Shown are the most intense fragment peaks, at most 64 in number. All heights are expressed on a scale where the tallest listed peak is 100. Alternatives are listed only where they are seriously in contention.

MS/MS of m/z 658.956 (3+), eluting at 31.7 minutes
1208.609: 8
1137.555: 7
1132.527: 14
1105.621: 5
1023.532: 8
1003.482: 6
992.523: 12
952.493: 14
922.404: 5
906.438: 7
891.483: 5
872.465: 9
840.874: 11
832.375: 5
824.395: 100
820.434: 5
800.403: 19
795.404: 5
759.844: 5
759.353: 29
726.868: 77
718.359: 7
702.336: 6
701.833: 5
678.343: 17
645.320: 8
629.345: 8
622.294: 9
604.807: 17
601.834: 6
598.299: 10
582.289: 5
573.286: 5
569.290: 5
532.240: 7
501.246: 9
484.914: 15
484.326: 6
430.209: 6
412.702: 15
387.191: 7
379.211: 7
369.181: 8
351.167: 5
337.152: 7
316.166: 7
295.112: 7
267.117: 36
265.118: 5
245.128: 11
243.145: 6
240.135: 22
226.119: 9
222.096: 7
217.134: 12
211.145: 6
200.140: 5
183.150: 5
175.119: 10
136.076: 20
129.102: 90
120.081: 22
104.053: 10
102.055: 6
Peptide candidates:
1) MYYDNGVEMIHQDFGR (confidence 99%)
Intensity explained: 24% | Backbone bonds with an ion: 9 of 15 | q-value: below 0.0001 | Protein match: Oxidoreductase domain protein (Celly_0455, F0R9G8) | Species: Cellulophaga lytica | Order not shown by the fragments: Y3-D4, N5-V7, M9-I10, Q12-D13, F14-G15
Marked peaks: 175.119: y1; 379.211: y3; 622.294: y5; 759.353: y6; 1003.482: y8; 1132.527: y9; 701.833: y12^2; 840.874: y14^2; 922.404: y15^2; 295.112: b2; 832.375: y14-NH3^2; 267.117: a2; 102.055: imm(E); 104.053: imm(M); 120.081: imm(F); 136.076: imm(Y); 702.336: y12^2 M+1
Looks chimeric with: EKEYLENKFPFANAKPEFFER (4+), giving 387.191: b3; 598.299: y4; 824.395: y6; 952.493: y7; 1023.532: y8; 1208.609: y10

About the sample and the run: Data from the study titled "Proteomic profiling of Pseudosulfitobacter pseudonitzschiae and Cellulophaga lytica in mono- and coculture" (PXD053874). Species listed for the study: Cellulophaga lytica and Pseudosulfitobacter pseudonitzschiae. Experimental condition: material: cells from agar colonies; medium: RMAR agar (1.2% agar). Proteolysis: trypsin. Run on Orbitrap Exploris 480, fragmented with HCD.